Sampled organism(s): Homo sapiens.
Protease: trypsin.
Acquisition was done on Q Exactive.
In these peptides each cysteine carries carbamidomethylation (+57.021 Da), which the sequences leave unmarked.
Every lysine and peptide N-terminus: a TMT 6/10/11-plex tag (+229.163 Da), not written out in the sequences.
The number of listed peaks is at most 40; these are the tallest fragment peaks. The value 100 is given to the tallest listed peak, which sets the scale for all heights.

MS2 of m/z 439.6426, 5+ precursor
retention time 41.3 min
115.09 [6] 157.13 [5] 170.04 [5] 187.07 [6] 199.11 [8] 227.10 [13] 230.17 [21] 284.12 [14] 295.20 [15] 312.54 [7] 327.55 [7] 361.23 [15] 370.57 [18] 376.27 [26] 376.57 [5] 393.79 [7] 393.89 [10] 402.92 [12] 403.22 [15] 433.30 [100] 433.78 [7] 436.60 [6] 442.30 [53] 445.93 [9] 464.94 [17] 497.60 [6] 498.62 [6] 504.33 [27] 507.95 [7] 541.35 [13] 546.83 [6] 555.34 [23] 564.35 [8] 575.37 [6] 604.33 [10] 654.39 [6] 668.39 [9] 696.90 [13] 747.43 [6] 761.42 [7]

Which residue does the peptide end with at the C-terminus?
Lysine, symbol K.

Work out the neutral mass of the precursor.
The calculation (m/z − 1.00728) × 5 returns 2193.177 Da.

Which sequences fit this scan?
RKAS(+79.97)PEPEGEAAGK (0.99)

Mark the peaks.
int EG 187.07 | int PE-CO 199.11 | int PE 227.10 | cleaved tag 230.17 | int PEG 284.12 | y1 376.27 | b6³⁺ 403.22 | y2 433.30 | b4-H3PO4²⁺ 442.30 | b9³⁺ 497.60 | y3 504.33 | b6-H3PO4²⁺ 555.34 | y4 575.37 | b6²⁺ 604.33 | b8-H3PO4²⁺ 668.39 | b9-H3PO4²⁺ 696.90

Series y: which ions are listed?
y1, y2, y3 and y4.

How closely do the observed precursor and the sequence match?
Calculation gives m/z 439.6425, hence an error of +0.1 ppm.

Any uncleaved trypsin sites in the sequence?
Total missed: 2 (after R1 and K2).